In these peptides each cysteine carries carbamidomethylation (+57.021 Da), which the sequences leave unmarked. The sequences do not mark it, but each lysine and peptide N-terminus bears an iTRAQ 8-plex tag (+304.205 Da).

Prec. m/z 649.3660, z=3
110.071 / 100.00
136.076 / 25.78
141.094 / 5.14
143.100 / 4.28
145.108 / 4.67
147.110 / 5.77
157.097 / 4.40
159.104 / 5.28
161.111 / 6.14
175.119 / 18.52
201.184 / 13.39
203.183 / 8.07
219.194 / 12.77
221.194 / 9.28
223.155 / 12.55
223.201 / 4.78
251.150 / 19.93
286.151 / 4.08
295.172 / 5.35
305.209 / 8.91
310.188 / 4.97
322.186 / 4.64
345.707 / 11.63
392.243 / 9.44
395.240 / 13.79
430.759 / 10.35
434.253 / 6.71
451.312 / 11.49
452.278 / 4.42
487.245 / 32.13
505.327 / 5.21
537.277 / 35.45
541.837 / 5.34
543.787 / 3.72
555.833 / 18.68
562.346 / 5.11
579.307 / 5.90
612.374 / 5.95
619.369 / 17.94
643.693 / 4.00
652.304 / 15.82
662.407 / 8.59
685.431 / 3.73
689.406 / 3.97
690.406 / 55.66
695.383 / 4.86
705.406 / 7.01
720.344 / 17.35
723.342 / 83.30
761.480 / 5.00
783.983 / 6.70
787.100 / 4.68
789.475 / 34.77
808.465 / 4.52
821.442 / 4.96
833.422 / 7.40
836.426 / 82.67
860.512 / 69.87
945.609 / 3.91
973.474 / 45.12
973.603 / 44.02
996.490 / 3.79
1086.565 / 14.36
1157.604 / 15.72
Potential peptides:
1) SLGGAVALHLADYAQR	99%
Modifications: only the fixed ones
Formula: C79[13C]7H140N25[15N]O25
Precursor mass error: +3.8 ppm
Intensity explained: 77%
Bond coverage: 13 of 15
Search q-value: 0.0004
Source protein: Alpha/beta hydrolase fold-3 domain-containing protein (PTTT1_LOCUS43528, A0A8J9X5X4)
Peaks accounted for:
110.071 / 100.00 = immonium H
136.076 / 25.78 = immonium Y
141.094 / 5.14 = ?
143.100 / 4.28 = ?
145.108 / 4.67 = ?
147.110 / 5.77 = ?
157.097 / 4.40 = ?
159.104 / 5.28 = ?
161.111 / 6.14 = ?
175.119 / 18.52 = y1
201.184 / 13.39 = ?
203.183 / 8.07 = ?
219.194 / 12.77 = ?
221.194 / 9.28 = ?
223.155 / 12.55 = internal LH-CO
223.201 / 4.78 = ?
251.150 / 19.93 = internal LH
286.151 / 4.08 = y2-NH3
295.172 / 5.35 = ?
305.209 / 8.91 = ?
310.188 / 4.97 = ?
322.186 / 4.64 = internal ALH
345.707 / 11.63 = ?
392.243 / 9.44 = b1
395.240 / 13.79 = ?
430.759 / 10.35 = ?
434.253 / 6.71 = ?
451.312 / 11.49 = ?
452.278 / 4.42 = ?
487.245 / 32.13 = y8 2+
505.327 / 5.21 = b2
537.277 / 35.45 = y4
541.837 / 5.34 = ?
543.787 / 3.72 = y9 2+
555.833 / 18.68 = b9 2+
562.346 / 5.11 = b3
579.307 / 5.90 = y10 2+
612.374 / 5.95 = b10 2+
619.369 / 17.94 = b4
643.693 / 4.00 = parent-NH3 3+
652.304 / 15.82 = y5
662.407 / 8.59 = ?
685.431 / 3.73 = ?
689.406 / 3.97 = ?
690.406 / 55.66 = b5
695.383 / 4.86 = ?
705.406 / 7.01 = b12 2+
720.344 / 17.35 = ?
723.342 / 83.30 = y6
761.480 / 5.00 = a6
783.983 / 6.70 = ?
787.100 / 4.68 = ?
789.475 / 34.77 = b6
808.465 / 4.52 = ?
821.442 / 4.96 = ?
833.422 / 7.40 = ?
836.426 / 82.67 = y7
860.512 / 69.87 = b7
945.609 / 3.91 = ?
973.474 / 45.12 = y8
973.603 / 44.02 = b8
996.490 / 3.79 = ?
1086.565 / 14.36 = y9
1157.604 / 15.72 = y10

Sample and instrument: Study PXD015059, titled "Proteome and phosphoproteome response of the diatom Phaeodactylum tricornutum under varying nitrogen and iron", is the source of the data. The analysed material came from Phaeodactylum tricornutum. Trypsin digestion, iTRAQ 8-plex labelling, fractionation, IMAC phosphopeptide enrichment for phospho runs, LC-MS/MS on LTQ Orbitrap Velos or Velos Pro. The sample: material: cells. Protease for the digest: trypsin. Spectra were acquired on LTQ Orbitrap Velos.